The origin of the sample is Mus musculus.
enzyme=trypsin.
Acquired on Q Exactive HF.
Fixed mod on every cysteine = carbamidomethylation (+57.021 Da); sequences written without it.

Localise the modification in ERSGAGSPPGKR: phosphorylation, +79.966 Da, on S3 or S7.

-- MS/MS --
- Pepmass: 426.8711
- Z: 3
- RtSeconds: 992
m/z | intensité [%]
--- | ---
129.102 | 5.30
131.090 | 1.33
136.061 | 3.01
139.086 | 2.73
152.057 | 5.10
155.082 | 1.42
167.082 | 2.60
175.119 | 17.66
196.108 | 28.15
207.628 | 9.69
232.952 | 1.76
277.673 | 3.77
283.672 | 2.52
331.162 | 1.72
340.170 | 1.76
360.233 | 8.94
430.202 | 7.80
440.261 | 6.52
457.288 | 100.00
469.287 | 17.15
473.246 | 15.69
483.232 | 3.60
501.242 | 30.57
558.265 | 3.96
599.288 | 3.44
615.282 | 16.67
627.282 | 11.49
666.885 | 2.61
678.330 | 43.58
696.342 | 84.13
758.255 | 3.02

S7 fits b(4)+ at 430.202, b(5)+ at 501.242 and b(6)+ at 558.265; the alternative, S3, fails to. It is on S7, making the peptide ERSGAGS(+79.97)PPGKR.

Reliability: 0.99
Annotation: 175.119 y(1)+ +R; 360.233 y(3)+ +GK; 457.288 y(4)+ +P; 277.673 y(5)++ +P; 430.202 b(4)+; 501.242 b(5)+ +A; 558.265 b(6)+ +G; 440.261 y(4)-NH3+; 483.232 b(5)-H2O+; 627.282 b(7)-H3PO4+; 473.246 a(5)+; 155.082 internal PG